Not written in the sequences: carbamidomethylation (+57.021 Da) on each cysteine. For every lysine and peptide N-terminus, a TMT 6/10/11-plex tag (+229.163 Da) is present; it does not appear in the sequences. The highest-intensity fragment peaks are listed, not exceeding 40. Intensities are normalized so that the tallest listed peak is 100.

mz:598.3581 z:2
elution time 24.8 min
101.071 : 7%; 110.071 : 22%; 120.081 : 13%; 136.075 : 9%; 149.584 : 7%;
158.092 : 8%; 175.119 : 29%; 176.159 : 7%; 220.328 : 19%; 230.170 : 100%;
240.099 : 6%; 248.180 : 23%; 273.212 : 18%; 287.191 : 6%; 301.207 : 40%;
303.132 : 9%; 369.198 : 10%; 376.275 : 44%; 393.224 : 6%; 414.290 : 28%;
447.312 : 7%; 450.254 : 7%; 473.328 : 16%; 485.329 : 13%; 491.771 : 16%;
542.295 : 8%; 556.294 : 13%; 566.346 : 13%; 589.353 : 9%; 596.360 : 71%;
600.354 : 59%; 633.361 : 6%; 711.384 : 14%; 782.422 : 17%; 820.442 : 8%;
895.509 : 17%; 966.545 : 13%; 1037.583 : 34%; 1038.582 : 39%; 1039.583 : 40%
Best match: ALADGYK (confidence 0.99)
Share of listed intensity explained: 54% | Cleavages seen: 5 of 6 | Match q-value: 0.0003 | Residues whose order the peaks leave open: G5-Y6
Assigned peaks: {"230.170": "cleaved tag", "596.360": "y3", "600.354": "b4", "376.275": "y1", "301.207": "b1", "414.290": "b2", "273.212": "a1", "782.422": "y5", "895.509": "y6", "711.384": "y4", "485.329": "b3", "589.353": "precursor-H2O 2+", "136.075": "imm. Y", "820.442": "b6"}

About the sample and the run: Source species: Oceanidesulfovibrio marinus. The sample: run type: fraction series; strain: CS1; material: cells. Digest: trypsin. Instrument: Q Exactive Plus (fragmentation by HCD).